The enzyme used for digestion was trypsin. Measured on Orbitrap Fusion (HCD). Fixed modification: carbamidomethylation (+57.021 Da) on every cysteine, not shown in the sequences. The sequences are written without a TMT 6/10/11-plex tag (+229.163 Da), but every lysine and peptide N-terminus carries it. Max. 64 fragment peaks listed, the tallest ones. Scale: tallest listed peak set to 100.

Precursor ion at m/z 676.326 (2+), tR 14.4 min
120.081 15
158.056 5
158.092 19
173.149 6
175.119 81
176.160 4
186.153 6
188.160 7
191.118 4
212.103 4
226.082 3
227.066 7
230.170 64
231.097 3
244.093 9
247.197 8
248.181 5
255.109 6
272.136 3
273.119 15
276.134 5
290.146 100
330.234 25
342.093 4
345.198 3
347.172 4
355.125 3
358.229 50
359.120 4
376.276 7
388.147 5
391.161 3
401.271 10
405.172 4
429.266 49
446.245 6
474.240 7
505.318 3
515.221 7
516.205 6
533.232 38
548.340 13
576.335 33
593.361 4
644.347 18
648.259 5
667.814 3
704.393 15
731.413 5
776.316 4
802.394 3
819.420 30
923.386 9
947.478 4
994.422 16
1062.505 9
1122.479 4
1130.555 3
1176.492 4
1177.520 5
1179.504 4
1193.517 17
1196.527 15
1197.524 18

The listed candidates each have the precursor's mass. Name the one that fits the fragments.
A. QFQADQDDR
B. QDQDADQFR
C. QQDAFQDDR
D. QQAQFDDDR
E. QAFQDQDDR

Answer: E

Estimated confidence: almost certain
Peak annotations:
- y1 +R, 175.119
- y2 +D, 290.146
- y3 +D, 405.172
- y4 +Q, 533.232
- y5 +D, 648.259
- y6 +Q, 776.316
- y7 +F, 923.386
- y8 +A, 994.422
- b1 +Q, 358.229
- b2 +A, 429.266
- b3 +F, 576.335
- b4 +Q, 704.393
- b5 +D, 819.420
- b6 +Q, 947.478
- b7 +D, 1062.505
- y1-NH3, 158.092
- y2-H2O, 272.136
- y2-NH3, 273.119
- y3-NH3, 388.147
- y4-H2O, 515.221
- y4-NH3, 516.205
- b5-NH3, 802.394
- a1, 330.234
- a2, 401.271
- a3, 548.340
- precursor-NH3^2, 667.814
- internal QD, 244.093
- internal FQ, 276.134
- internal AFQ, 347.172
- internal DQD, 359.120
- internal FQD, 391.161
- imm. F, 120.081
- cleaved tag, 230.170